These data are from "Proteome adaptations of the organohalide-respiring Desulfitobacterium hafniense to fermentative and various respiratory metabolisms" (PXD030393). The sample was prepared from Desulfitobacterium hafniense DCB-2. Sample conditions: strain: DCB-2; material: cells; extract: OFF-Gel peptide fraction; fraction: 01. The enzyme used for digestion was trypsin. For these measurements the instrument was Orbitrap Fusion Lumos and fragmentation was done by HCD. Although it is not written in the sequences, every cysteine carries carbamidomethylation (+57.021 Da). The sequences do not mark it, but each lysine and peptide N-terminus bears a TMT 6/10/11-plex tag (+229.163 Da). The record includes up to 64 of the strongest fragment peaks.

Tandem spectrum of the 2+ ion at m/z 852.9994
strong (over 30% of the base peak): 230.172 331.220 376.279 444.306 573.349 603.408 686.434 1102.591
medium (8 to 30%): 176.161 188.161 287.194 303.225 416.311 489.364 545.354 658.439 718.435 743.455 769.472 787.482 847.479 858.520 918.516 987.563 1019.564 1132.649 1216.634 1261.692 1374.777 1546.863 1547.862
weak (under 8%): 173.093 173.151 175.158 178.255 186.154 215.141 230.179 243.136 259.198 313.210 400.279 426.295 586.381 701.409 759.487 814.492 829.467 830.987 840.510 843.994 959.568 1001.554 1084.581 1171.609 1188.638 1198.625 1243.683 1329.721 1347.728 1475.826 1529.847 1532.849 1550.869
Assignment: TLELTAEDNLK (confidence 0.99)
Mods: only the fixed ones | Elemental formula: C69[13C]8H131N15[15N]2O25 | Mass error: +7.7 ppm | Explained intensity: 86% | Backbone bonds with an ion: 10 of 10 | Source protein: Substrate-binding region of ABC-type glycine betaine transport system (Dhaf_2802, B8FXA7) | Location: 130-140 | Neutral mass: 1703.984 Da | Order taken from the database: none
What each peak is: cleaved tag (230.172); b3 (573.349); b1 (331.220); y3 (603.408); y1 (376.279); b4 (686.434); b8 (1102.591); b2 (444.306); b5 (787.482); a3 (545.354); a1 (303.225); y7 (1019.564); y6 (918.516); b9 (1216.634); y2 (489.364); y4 (718.435); b7 (987.563); y8 (1132.649); y5 (847.479); a2 (416.311); b6 (858.520); y9 (1261.692); b5-H2O (769.472); a4 (658.439); y10 (1374.777); a5 (759.487); b6-H2O (840.510); b10 (1329.721); parent-H2O²⁺ (843.994); y3-NH3 (586.381); internal LE (243.136); b2-H2O (426.295); b8-H2O (1084.581); internal LT (215.141); a7 (959.568); a9 (1188.638); y5-H2O (829.467); b9-H2O (1198.625); y7-H2O (1001.554); internal TA (173.093); y9-H2O (1243.683); y4-NH3 (701.409)